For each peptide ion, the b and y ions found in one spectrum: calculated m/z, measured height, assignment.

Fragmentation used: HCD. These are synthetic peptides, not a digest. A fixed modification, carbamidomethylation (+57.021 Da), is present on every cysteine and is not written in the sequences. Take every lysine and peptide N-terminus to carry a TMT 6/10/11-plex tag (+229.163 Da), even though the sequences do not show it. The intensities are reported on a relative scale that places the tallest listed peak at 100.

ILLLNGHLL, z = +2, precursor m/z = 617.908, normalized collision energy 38
245.186: 5.0 "y2"
343.254: 13.0 "b1"
382.245: 6.0 "y3"
439.266: 2.0 "y4"
456.338: 22.0 "b2"
495.819: 35.0 "b7 2+"
552.361: 6.0 "b8 2+"
553.309: 1.0 "y5"
569.422: 41.0 "b3"
682.506: 34.0 "b4"
796.549: 31.0 "b5"
853.571: 100.0 "b6"
990.630: 3.0 "b7"

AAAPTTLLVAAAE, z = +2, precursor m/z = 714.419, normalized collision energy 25
148.060: 28.6 "y1"
219.098: 57.1 "y2"
290.135: 28.6 "y3"
361.172: 57.1 "y4"
443.282: 28.6 "b3"
460.240: 28.6 "y5"
641.382: 28.6 "b5"
742.430: 57.1 "b6"
855.514: 100.0 "b7"
968.598: 85.7 "b8"
1067.666: 57.1 "b9"
1138.703: 28.6 "b10"

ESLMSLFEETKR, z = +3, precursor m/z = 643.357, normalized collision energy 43
175.119: 95.0 "y1"
266.692: 7.0 "y2 2+"
317.216: 39.0 "y3 2+"
359.213: 64.0 "b1"
381.737: 51.0 "y4 2+"
446.245: 75.0 "b2"
519.793: 13.0 "y6 2+"
559.329: 100.0 "b3"
576.335: 9.0 "y7 2+"
619.851: 17.0 "y8 2+"
685.371: 13.0 "y9 2+"
690.369: 73.0 "b4"
741.913: 10.0 "y10 2+"
762.467: 15.0 "y4"
777.401: 96.0 "b5"
785.429: 30.0 "y11 2+"
877.476: 23.0 "b11 2+"
890.485: 42.0 "b6"
891.510: 32.0 "y5"
1037.554: 8.0 "b7"
1038.578: 31.0 "y6"
1151.662: 9.0 "y7"
1166.596: 10.0 "b8"
1238.694: 18.0 "y8"
1295.639: 4.0 "b9"
1369.735: 8.0 "y9"

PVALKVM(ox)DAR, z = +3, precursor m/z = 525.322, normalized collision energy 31
175.119: 6.0 "y1"
246.156: 100.0 "y2"
426.291: 2.0 "b2"
484.339: 5.0 "b5 2+"
497.328: 1.0 "b3"
533.873: 4.0 "b6 2+"
607.391: 2.0 "b7 2+"
664.904: 74.0 "b8 2+"
700.423: 3.0 "b9 2+"

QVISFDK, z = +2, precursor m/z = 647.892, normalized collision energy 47
358.229: 100.0 "b1"
376.276: 43.0 "y1"
457.297: 43.0 "b2"
491.303: 8.0 "y2"
570.381: 13.0 "b3"
638.371: 6.0 "y3"
657.413: 6.0 "b4"
725.403: 12.0 "y4"
838.487: 5.0 "y5"
919.509: 3.0 "b6"
937.556: 3.0 "y6"

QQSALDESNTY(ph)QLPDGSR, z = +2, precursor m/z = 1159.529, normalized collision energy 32
175.119: 10.0 "y1"
262.151: 4.0 "y2"
319.172: 100.0 "y3"
358.229: 29.0 "b1"
486.287: 19.0 "b2"
531.252: 44.0 "y5"
573.319: 14.0 "b3"
644.357: 26.0 "b4"
757.441: 15.0 "b5"
772.395: 3.0 "y7"
872.468: 41.0 "b6"
1001.510: 14.0 "b7"
1015.424: 4.0 "y8"
1088.542: 4.0 "b8"
1116.472: 4.0 "y9"
1202.585: 5.0 "b9"
1303.633: 5.0 "b10"
1317.547: 8.0 "y11"
1446.590: 9.0 "y12"
1561.617: 7.0 "y13"
1674.721: 5.0 "b12"
1787.805: 8.0 "b13"
1999.885: 3.0 "b15"

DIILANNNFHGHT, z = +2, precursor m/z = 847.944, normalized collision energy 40
257.124: 24.0 "y2"
314.146: 34.0 "y3"
345.197: 94.0 "b1"
451.205: 12.0 "y4"
458.281: 82.0 "b2"
571.365: 100.0 "b3"
684.449: 88.0 "b4"
755.486: 38.0 "b5"
869.529: 20.0 "b6"
983.572: 14.0 "b7"
1097.615: 12.0 "b8"

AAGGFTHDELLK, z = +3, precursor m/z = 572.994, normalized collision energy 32
301.207: 3.8 "b1"
372.244: 1.9 "b2"
376.276: 48.1 "y1"
429.266: 1.9 "b3"
436.235: 21.2 "b7 2+"
486.287: 11.5 "b4"
489.360: 65.4 "y2"
492.290: 28.9 "y6 2+"
493.748: 88.5 "b8 2+"
542.814: 3.8 "y7 2+"
558.270: 100.0 "b9 2+"
602.444: 38.5 "y3"
614.812: 40.4 "b10 2+"
633.356: 30.8 "b5"
671.354: 7.7 "b11 2+"
708.888: 1.9 "y11 2+"
731.486: 42.3 "y4"
734.403: 63.5 "b6"
846.513: 59.6 "y5"
983.572: 5.8 "y6"

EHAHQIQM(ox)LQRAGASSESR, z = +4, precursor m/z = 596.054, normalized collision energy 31
175.119: 9.1 "y1"
262.151: 54.5 "y2"
352.688: 54.5 "b4 2+"
416.717: 100.0 "b5 2+"
473.259: 27.3 "b6 2+"
496.272: 27.3 "b2"
537.288: 9.1 "b7 2+"
567.309: 45.5 "b3"
581.302: 18.2 "y11 2+"
605.636: 18.2 "y16 3+"
606.319: 18.2 "b14 3+"
654.820: 18.2 "y12 2+"
704.368: 27.3 "b4"
707.355: 18.2 "b17 3+"
718.849: 45.5 "y13 2+"
775.391: 63.6 "y14 2+"
839.420: 45.5 "y15 2+"

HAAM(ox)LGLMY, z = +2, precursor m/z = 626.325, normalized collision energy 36
182.081: 10.0 "y1"
313.122: 12.0 "y2"
328.673: 100.0 "b4 2+"
367.229: 10.0 "b1"
385.215: 28.0 "b5 2+"
413.726: 73.0 "b6 2+"
438.266: 14.0 "b2"
509.303: 38.0 "b3"
656.339: 26.0 "b4"
769.423: 6.0 "b5"
826.444: 50.0 "b6"
939.528: 15.0 "b7"

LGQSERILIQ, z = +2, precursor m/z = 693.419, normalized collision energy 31
147.076: 26.0 "y1"
260.160: 15.0 "y2"
343.254: 34.0 "b1"
400.276: 6.0 "b2"
450.759: 22.0 "b6 2+"
486.329: 1.0 "y4"
507.301: 9.0 "b7 2+"
528.334: 7.0 "b3"
563.843: 49.0 "b8 2+"
615.366: 4.0 "b4"
620.385: 100.0 "b9 2+"
642.430: 18.0 "y5"
744.409: 14.0 "b5"
771.472: 3.0 "y6"
858.504: 11.0 "y7"
900.510: 2.0 "b6"
986.563: 5.0 "y8"
1013.594: 2.0 "b7"
1043.584: 42.0 "y9"
1126.678: 8.0 "b8"
1239.762: 11.0 "b9"

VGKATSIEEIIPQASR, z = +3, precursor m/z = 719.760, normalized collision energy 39
175.119: 26.0 "y1"
262.151: 4.0 "y2"
279.653: 5.0 "y5 2+"
329.239: 14.0 "b1"
333.188: 6.0 "y3"
372.263: 8.0 "b3 2+"
386.260: 3.0 "b2"
407.781: 9.0 "b4 2+"
458.305: 17.0 "b5 2+"
461.247: 3.0 "y4"
501.821: 38.0 "b6 2+"
558.299: 54.0 "y5"
622.884: 42.0 "b8 2+"
671.383: 18.0 "y6"
687.406: 100.0 "b9 2+"
743.948: 34.0 "b10 2+"
784.468: 15.0 "y7"
800.490: 9.0 "b11 2+"
913.510: 13.0 "y8"
915.020: 11.0 "y15 2+"
992.080: 3.0 "b15 2+"
1042.553: 11.0 "y9"
1155.637: 3.0 "y10"
1242.669: 5.0 "y11"
1343.717: 4.0 "y12"
1373.804: 2.0 "b9"
1414.754: 2.0 "y13"